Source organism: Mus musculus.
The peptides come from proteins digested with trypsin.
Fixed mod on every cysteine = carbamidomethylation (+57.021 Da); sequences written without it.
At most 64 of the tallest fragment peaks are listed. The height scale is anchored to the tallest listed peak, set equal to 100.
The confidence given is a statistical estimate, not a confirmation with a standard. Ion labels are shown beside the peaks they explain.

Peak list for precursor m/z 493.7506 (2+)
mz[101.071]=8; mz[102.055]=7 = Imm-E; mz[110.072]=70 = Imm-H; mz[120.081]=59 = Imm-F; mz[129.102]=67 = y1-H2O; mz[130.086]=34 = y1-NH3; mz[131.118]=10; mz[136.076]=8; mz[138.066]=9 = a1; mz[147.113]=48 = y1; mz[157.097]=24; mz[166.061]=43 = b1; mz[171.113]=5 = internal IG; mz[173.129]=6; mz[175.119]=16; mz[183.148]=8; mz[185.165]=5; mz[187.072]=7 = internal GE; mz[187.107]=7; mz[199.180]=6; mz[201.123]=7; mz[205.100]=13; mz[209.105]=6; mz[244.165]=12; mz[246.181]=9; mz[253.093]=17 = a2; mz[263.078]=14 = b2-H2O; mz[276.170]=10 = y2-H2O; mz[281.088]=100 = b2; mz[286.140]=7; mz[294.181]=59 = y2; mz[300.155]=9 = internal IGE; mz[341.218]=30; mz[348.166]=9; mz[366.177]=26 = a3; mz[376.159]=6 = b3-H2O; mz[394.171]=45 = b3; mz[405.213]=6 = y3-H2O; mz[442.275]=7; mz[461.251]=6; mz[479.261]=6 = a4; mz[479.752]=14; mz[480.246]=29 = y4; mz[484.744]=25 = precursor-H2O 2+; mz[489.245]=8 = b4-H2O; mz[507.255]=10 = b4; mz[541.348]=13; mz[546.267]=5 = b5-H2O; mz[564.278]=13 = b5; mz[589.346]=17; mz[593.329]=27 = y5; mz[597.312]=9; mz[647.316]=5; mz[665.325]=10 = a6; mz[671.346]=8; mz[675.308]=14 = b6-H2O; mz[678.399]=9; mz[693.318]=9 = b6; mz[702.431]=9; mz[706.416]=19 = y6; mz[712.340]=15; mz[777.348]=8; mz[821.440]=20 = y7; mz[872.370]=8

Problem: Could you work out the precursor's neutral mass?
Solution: 985.487 Da, found by subtracting 1.00728 from the m/z and multiplying the difference by 2.

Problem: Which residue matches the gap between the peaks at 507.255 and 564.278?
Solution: The spacing of 57.023 matches glycine (G), whose residue mass is 57.021.

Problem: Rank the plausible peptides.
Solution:
  [Formyl]-HDIIGEFK - 90%

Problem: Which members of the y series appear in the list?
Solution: y1, y2, y4, y5, y6 and y7.

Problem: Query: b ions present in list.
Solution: b1, b2, b3, b4, b5 and b6.